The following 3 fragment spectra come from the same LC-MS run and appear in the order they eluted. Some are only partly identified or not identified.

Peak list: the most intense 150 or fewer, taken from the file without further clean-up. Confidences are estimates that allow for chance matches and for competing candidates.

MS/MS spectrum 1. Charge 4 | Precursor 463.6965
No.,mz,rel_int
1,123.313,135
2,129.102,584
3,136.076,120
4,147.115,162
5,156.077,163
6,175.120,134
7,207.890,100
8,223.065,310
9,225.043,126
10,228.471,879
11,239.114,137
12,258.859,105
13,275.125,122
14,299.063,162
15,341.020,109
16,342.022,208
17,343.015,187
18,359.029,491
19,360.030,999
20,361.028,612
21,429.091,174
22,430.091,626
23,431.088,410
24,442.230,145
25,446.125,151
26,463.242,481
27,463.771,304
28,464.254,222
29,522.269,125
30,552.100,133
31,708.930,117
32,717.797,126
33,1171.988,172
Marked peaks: no assignments
Candidate: unassigned
Observed mass: 1850.757 Da

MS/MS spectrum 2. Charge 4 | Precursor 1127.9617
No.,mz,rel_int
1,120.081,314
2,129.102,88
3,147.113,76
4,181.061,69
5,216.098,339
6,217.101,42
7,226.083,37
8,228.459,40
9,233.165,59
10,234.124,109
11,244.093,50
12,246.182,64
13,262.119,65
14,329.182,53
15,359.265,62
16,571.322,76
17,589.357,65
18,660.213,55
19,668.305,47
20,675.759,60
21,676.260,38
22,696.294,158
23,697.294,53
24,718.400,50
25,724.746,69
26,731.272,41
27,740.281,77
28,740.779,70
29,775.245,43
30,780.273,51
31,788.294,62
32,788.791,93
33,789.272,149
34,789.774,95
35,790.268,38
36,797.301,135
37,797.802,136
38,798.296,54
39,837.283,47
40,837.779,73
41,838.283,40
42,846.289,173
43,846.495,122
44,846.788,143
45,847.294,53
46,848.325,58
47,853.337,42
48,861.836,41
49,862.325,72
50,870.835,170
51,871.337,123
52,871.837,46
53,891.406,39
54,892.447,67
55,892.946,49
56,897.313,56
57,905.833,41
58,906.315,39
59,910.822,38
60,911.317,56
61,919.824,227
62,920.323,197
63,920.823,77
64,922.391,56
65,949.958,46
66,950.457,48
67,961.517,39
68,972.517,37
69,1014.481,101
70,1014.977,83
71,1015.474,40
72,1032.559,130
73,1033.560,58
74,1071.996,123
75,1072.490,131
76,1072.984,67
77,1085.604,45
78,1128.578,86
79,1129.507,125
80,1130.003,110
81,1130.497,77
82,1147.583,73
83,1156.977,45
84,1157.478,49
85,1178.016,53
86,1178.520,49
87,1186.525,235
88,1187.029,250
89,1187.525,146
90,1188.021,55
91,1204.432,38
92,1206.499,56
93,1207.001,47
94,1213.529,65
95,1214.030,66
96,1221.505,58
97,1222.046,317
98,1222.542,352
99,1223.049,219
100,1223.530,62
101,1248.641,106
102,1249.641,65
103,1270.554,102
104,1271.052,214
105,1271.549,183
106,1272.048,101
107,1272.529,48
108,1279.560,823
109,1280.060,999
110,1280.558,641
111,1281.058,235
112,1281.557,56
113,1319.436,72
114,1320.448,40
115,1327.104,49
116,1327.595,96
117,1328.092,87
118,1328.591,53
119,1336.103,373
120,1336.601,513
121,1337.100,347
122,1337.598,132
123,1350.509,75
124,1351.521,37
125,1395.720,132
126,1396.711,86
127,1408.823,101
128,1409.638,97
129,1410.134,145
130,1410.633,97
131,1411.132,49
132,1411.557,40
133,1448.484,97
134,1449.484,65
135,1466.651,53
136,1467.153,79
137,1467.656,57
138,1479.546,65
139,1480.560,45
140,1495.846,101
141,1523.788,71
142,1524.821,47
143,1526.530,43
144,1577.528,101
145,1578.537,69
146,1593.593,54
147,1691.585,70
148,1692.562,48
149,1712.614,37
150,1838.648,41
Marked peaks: no assignments
Candidate: not identified
Observed mass: 4507.818 Da

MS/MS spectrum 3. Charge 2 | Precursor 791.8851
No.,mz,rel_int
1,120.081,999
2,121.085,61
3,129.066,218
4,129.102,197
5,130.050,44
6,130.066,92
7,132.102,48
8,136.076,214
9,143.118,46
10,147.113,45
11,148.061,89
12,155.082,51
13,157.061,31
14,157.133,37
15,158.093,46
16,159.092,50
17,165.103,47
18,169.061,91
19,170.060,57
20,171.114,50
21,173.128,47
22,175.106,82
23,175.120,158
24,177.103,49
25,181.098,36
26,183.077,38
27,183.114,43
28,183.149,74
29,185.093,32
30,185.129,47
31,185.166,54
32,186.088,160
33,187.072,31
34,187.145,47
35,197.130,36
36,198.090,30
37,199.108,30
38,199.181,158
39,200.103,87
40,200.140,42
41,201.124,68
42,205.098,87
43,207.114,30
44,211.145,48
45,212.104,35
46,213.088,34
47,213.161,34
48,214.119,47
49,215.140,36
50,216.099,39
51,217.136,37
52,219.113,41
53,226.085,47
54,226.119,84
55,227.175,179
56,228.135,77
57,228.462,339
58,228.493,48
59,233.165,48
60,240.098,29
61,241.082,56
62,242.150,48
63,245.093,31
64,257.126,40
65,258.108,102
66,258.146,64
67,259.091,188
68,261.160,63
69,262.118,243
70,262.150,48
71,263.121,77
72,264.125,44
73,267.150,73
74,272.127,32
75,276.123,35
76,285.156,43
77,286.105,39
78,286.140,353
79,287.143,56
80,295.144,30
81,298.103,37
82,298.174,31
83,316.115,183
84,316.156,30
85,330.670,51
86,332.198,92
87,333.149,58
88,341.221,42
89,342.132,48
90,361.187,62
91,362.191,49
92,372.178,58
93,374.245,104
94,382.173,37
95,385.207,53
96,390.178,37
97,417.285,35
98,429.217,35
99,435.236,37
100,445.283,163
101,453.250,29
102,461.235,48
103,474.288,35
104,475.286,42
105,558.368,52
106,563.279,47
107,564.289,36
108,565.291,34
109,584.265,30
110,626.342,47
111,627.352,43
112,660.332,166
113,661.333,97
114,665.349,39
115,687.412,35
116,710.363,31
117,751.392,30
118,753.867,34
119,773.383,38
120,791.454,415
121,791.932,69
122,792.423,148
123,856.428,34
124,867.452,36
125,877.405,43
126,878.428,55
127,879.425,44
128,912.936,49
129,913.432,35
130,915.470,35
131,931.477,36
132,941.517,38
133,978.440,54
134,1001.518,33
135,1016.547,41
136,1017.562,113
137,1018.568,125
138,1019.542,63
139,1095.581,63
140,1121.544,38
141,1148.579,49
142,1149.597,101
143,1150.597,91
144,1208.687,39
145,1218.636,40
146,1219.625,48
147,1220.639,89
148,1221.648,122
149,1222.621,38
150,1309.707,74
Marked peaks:
148.061 → y1
276.123 → y2
227.175 → b2
374.245 → b3
445.283 → b4
558.368 → b5
687.412 → b6
130.050 → y1-H2O
258.108 → y2-H2O
259.091 → y2-NH3
316.115 → y3-NH3
199.181 → a2
417.285 → a4
262.118 → internal GFG
332.198 → internal LFA
372.178 → internal IEE
390.178 → internal GFGQ
120.081 → imm(F)
121.085 → imm(F) M+1
263.121 → internal GFG M+1
Candidate: LLFAIEETEGFGQE
Assignment confidence: fair, 75%
Observed mass: 1581.756 Da

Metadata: Sample source (organism): Homo sapiens. Conditions of this sample: strain: HEK-293T; material: nuclear extract; extract: mNeonGreen-Trap immunoprecipitation. Peptides were generated by digestion with trypsin. Instrument: Orbitrap Exploris 480, HCD.